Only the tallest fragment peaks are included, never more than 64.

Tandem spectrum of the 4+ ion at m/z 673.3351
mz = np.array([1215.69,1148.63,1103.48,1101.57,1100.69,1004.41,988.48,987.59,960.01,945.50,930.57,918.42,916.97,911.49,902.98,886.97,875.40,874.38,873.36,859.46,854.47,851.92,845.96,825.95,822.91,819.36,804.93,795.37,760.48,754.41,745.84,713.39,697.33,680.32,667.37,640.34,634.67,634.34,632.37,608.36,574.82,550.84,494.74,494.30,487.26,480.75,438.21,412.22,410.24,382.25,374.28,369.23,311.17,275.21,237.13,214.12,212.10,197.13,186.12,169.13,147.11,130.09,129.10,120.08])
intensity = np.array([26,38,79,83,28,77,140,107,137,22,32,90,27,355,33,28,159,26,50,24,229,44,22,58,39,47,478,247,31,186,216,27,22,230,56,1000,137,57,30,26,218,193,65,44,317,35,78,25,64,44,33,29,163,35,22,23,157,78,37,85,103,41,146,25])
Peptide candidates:
  FARQEGADLIVMGANTREEDPGASR (prob. 90%)
PTMs: none; Elemental formula: C111H180N36O40S; Calculated monoisotopic mass: 2689.2878 Da; Precursor mass error: +8.7 ppm; Explained intensity: 23%; Cleavages seen: 6 of 24; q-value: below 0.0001; Order taken from the database: F1-D8, G13-D20, P21-R25
Fragment assignments:
- F immonium, 120.08
- b8(2+), 438.21
- y5, 487.26
- y13(2+), 680.32
- y14(2+), 745.84
- y15(2+), 795.37
- y16(2+), 851.92
- b8, 875.40
- b9, 988.48
- b10, 1101.57
Probably mixed in: VPNVTYEDIGGLKEEVKK (3+), giving y1 147.11, b2 197.13, y2 275.21, b3 311.17, y3 374.28, b4 410.24, b8 918.42, y8 930.57, y9 987.59, y11 1215.69

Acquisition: Species listed for the study: Nitratidesulfovibrio vulgaris str. Hildenborough and Methanococcus maripaludis S2. Conditions of this sample: material: whole cells; medium: CCMA medium, anaerobic, 37 °C; time: stationary phase. Proteins were digested with trypsin. Spectra were recorded on Orbitrap Exploris 480 using HCD fragmentation.